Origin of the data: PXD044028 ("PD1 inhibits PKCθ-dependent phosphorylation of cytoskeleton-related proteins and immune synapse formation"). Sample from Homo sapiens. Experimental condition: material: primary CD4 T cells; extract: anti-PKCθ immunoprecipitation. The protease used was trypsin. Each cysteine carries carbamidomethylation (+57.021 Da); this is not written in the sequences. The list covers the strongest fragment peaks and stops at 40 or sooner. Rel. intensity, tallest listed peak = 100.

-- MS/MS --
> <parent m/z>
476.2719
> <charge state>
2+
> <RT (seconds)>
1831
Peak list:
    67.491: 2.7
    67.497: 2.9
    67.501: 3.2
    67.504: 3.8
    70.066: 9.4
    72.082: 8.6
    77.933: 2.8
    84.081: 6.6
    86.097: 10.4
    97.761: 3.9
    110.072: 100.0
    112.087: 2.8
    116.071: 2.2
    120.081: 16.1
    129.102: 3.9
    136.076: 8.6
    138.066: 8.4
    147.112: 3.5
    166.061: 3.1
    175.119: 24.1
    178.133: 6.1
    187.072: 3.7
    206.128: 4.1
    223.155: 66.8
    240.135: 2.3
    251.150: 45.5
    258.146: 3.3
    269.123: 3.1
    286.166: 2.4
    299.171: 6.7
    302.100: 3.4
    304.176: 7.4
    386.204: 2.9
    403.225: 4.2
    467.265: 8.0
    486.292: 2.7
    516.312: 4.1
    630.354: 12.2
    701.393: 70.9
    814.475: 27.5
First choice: HLANIVER
Match confidence: 99%
Lower-ranked matches: -
Modified residues: none
Formula: C41H70N14O12
Calculated monoisotopic mass: 950.5298 Da
Mass error: -0.5 ppm
Share of listed intensity explained: 78%
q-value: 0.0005
Measured neutral mass: 950.529 Da
Residues the ladder does not order: V6-E7
Annotated peaks: 72.082 [immonium V]; 86.097 [immonium L/I]; 110.072 [immonium H]; 112.087 [immonium R-17]; 175.119 [y1]; 223.155 [a2]; 251.150 [b2]; 299.171 [internal LAN]; 304.176 [b3-18]; 386.204 [y3-17]; 403.225 [y3]; 467.265 [parent-18^2]; 516.312 [y4]; 630.354 [y5]; 701.393 [y6]; 814.475 [y7]